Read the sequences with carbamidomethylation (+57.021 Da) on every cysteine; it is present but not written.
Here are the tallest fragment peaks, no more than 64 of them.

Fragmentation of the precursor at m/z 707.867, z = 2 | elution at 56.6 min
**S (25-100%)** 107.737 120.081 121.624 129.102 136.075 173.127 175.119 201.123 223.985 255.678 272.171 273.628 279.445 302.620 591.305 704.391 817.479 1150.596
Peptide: TVYSM(+15.99)IITDTVR
Assignment confidence: strong
Molecular formula: C61H103N15O21S
Theoretical neutral mass: 1413.7174 Da
Cleavages seen: 5 of 11
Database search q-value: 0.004
Protein's organism: Aspergillus brasiliensis
Neutral mass: 1413.719 Da
Ions assigned:
136.075 → immonium Y
173.127 → a(2)+
175.119 → y(1)+
201.123 → b(2)+
591.305 → y(5)+
704.391 → y(6)+
817.479 → y(7)+

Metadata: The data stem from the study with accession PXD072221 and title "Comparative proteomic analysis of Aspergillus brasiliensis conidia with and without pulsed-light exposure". Sample from Aspergillus brasiliensis CBS 101740. Sample conditions: strain: CBS 101740; material: conidia; treatment: untreated control; dose: 0 J/cm2. Proteolysis was carried out with trypsin. The instrument used was Q Exactive HF.